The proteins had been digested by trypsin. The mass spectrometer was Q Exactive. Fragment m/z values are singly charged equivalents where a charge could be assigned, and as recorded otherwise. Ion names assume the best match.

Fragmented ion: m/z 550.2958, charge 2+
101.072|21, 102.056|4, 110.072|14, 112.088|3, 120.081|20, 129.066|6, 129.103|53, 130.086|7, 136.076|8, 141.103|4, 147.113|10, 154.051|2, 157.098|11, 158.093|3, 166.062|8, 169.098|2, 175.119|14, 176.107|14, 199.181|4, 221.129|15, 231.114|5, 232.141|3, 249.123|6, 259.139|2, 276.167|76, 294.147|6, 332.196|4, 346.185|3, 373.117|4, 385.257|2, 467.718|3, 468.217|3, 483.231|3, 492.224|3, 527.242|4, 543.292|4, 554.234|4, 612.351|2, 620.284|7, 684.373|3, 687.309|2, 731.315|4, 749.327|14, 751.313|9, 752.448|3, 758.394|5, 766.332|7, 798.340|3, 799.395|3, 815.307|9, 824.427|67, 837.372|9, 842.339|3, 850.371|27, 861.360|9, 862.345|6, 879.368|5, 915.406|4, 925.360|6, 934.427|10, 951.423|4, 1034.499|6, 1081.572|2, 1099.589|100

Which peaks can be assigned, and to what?
  1099.59 parent
  276.17 y2
  824.43 b7
  175.12 y1
  758.39 y6
  199.18 a2
  158.09 y1-NH3
  483.23 int DRNP
  112.09 immonium R-NH3
  259.14 y2-NH3
  612.35 b5

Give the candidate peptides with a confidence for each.
LLDRNPDTR
Confidence: probable, 90%